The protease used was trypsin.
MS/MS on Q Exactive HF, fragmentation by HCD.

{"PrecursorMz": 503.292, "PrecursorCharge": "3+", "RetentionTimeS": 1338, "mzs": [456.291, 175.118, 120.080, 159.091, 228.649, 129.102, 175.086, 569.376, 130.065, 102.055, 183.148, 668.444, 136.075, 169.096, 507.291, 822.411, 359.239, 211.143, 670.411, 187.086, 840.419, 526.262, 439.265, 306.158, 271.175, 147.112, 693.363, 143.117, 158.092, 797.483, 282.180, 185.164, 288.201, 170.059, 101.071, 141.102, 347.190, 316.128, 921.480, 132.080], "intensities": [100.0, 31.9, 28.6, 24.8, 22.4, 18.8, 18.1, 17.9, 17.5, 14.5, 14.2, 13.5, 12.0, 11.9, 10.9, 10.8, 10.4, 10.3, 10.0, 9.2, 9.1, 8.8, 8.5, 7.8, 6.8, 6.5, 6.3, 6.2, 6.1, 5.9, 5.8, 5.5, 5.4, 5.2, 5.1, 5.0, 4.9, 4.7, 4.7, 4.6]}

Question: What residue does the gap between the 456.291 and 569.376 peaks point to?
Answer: The gap comes to 113.085. The residue that fits is leucine or isoleucine (L/I), residue mass 113.084.

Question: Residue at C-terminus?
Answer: Arginine [R].

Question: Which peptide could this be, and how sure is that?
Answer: EGKPIWEVLPALR
Assignment confidence: near certain

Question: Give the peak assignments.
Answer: [(456.291, "y4"), (175.118, "y1"), (159.091, "imm(W)"), (228.649, "y4^2"), (569.376, "y5"), (102.055, "a1"), (183.148, "internal PI-CO"), (668.444, "y6"), (169.096, "internal PA"), (507.291, "b5-H2O"), (822.411, "b7-H2O"), (359.239, "y3"), (211.143, "internal PI"), (840.419, "b7"), (526.262, "internal PIWE"), (439.265, "y4-NH3"), (271.175, "y2-NH3"), (693.363, "b6-H2O"), (158.092, "y1-NH3"), (797.483, "y7"), (282.180, "internal LPA"), (288.201, "y2"), (141.102, "internal PA-CO"), (347.190, "b6-H2O^2"), (316.128, "internal WE"), (921.480, "b8-H2O")]

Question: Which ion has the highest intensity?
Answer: You are looking at y4 at m/z 456.291, which corresponds to the last 4 residues (PALR), charge 1+.

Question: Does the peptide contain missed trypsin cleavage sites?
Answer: None.

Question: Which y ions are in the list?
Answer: y1, y2, y3, y4, y5, y6 and y7.

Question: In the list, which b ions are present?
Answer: b7.